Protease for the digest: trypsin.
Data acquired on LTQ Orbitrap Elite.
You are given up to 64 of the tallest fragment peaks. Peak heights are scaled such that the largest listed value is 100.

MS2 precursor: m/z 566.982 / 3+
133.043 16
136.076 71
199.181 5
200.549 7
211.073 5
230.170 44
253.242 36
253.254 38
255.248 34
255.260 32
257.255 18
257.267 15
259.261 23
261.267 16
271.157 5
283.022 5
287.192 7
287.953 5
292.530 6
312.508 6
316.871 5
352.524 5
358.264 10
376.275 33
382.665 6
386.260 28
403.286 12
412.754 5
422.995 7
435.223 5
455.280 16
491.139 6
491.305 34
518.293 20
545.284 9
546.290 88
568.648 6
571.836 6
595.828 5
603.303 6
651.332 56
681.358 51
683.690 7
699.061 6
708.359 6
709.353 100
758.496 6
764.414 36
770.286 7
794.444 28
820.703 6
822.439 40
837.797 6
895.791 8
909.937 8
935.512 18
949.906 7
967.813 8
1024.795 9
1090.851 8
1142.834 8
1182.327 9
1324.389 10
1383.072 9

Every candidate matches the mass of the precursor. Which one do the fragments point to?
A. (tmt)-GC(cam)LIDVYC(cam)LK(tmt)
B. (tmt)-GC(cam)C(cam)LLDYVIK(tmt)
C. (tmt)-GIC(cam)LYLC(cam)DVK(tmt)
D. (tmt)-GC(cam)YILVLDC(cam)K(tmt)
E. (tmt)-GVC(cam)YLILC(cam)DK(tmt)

E fits best.

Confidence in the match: 0.99
Annotated peaks: 133.043: imm. C(cam), 136.076: imm. Y, 230.170: tag ion, 287.192: b1, 358.264: a2, 376.275: y1, 386.260: b2, 491.305: y2, 518.293: a3, 546.290: b3, 651.332: y3, 681.358: a4, 709.353: b4, 764.414: y4, 794.444: a5, 822.439: b5